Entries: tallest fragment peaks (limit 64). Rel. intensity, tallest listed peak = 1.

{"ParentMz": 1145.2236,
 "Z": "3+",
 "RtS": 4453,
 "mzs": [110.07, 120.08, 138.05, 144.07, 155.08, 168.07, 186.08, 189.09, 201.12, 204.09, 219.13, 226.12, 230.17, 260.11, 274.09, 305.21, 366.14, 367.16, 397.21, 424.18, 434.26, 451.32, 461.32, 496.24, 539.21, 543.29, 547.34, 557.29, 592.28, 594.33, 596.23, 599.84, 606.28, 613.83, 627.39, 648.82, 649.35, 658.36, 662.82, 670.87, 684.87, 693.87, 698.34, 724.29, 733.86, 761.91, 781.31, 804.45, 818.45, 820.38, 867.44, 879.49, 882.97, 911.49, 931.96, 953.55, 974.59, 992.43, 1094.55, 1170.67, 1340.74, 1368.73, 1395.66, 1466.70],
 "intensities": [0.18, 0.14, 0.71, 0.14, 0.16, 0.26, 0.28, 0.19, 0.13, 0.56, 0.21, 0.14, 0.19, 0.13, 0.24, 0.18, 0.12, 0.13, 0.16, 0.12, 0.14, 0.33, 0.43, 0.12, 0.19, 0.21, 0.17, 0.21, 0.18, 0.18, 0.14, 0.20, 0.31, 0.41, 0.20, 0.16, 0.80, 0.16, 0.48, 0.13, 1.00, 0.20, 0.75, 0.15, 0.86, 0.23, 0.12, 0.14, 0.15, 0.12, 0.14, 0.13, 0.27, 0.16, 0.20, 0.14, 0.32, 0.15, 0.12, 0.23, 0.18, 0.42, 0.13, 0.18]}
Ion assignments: 684.87 b10-H3PO4^2; 733.86 b10^2; 649.35 b9-H3PO4^2; 698.34 b9^2; 662.82 b8^2; 461.32 b1; 1368.73 b10-H3PO4; 613.83 b8-H3PO4^2; 606.28 b7^2; 882.97 b14-H3PO4^2; 761.91 b12-H3PO4^2; 219.13 y2; 557.29 b7-H3PO4^2; 931.96 b14^2; 627.39 b3-H3PO4; 189.09 internal TS; 539.21 internal PGPDGD; 305.21 whole tag; 110.07 H immonium; 1466.70 b10; 397.21 internal PGLE; 155.08 internal PG; 911.49 b15-H3PO4^2; 818.45 b13-H3PO4^2; 226.12 internal APG; 867.44 b13^2; 201.12 y2-H2O; 367.16 internal PGPD; 1395.66 b9; 260.11 internal QM; 424.18 internal PGPDG; 496.24 b5^2
Candidate: [+304.2071]-RPS[+79.9663]HEGYLAAPGLEGPGPDGDGQMQLVTSL
Probability: 0.90
Molecular formula: C139[13C]7H231N38[15N]2O51PS
Calculated monoisotopic mass: 3432.6346 Da
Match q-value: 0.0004
Protein: Adhesion G protein-coupled receptor L1 (ADGRL1, O94910)
Position in protein: 1445-1474
Species: Homo sapiens

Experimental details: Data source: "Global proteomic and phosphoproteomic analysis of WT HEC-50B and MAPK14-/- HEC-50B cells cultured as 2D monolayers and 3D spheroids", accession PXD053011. The sample was obtained from Homo sapiens. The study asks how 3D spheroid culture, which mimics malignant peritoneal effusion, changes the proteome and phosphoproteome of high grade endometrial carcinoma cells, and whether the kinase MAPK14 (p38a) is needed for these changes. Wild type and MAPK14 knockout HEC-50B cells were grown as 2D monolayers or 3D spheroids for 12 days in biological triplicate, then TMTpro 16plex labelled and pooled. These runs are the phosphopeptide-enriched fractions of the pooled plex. Conditions of this sample: strain: HEC-50B; material: cells; time: 12 days culture; extract: phosphopeptides (Fe-NTA enrichment); mixed conditions: wild type and MAPK14 knockout, 2D monolayer and 3D spheroid; fraction: 1. The proteins had been digested by trypsin. Recorded with HCD fragmentation (instrument: Orbitrap Exploris 480).